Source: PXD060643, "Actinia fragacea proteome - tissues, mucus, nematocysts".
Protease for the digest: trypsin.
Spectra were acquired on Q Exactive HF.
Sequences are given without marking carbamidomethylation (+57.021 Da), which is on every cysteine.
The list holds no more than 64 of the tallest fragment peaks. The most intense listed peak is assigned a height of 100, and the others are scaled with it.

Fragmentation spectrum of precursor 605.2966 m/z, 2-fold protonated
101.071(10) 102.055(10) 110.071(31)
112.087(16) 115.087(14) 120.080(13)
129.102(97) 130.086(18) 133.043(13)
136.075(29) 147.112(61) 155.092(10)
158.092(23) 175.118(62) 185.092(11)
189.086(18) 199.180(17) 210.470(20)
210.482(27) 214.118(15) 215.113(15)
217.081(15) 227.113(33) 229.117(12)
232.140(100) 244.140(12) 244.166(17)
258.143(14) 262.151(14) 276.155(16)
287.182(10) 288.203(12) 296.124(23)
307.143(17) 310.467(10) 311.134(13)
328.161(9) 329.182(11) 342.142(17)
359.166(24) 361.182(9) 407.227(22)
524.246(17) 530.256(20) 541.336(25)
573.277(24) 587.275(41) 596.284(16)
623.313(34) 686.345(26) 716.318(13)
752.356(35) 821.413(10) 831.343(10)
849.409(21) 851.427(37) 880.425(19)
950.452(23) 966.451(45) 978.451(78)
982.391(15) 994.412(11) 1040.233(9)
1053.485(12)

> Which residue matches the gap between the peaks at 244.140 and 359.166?
The difference is 115.026, which corresponds to aspartate (D), residue mass 115.027.

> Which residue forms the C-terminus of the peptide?
R, arginine.

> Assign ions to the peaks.
175.12: y1; 232.14: y2; 361.18: y3; 524.25: y4; 623.31: y5; 752.36: y6; 851.43: y7; 966.45: y8; 244.14: b2; 359.17: b3; 587.28: b5; 686.35: b6; 849.41: b7; 978.45: b8; 158.09: y1-NH3; 215.11: y2-NH3; 227.11: b2-NH3; 342.14: b3-NH3; 821.41: a7; 950.45: a8; 229.12: int. VE; 102.06: imm. E; 112.09: imm. R-NH3; 136.08: imm. Y

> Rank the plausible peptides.
SRDVEVYEGR (prob. 99%)

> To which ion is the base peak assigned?
m/z 232.140 = y2; the last 2 residues (GR), charge 1+.

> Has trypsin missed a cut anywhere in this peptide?
The number of missed sites is 1: after R2.